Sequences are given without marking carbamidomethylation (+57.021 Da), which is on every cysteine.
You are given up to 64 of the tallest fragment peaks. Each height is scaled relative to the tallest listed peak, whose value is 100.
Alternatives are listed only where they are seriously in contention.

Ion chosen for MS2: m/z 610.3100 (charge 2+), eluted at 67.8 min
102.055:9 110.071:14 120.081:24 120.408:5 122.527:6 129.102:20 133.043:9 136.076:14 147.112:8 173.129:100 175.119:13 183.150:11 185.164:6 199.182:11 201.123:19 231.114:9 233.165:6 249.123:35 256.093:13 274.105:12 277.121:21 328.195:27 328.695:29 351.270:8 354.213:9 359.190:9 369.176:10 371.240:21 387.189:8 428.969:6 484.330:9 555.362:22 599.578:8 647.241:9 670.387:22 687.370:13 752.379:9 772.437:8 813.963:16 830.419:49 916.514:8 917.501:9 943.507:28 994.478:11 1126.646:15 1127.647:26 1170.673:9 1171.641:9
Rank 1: EFICDALPVR
Match confidence: 99%
Alternatives: none found
PTMs: only the fixed ones
Elemental formula: C54H86N14O16S
Mass error: -1.0 ppm
Matched intensity: 36%
Bonds covered: 7 of 9
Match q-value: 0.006
Peak identities:
175.12  y_1
371.24  y_3
484.33  y_4
555.36  y_5
670.39  y_6
830.42  y_7
943.51  y_8
277.12  b_2
354.21  y_3-NH3
647.24  b_5-H2O
102.06  a_1
249.12  a_2
120.08  imm. F
133.04  imm. C(cam)

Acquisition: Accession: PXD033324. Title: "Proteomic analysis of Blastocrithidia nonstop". Cell pellets lysed in SDT buffer, FASP digestion with trypsin; nanoLC on C18 (100 min gradient) coupled to an Orbitrap Elite, data-dependent top 10 HCD MS/MS. Experimental condition: organism: Blastocrithidia nonstop; strain: p57; material: cells; extract: tryptic peptides (FASP). Proteolysis was carried out with trypsin. Spectra from LTQ Orbitrap Elite, fragmentation method HCD.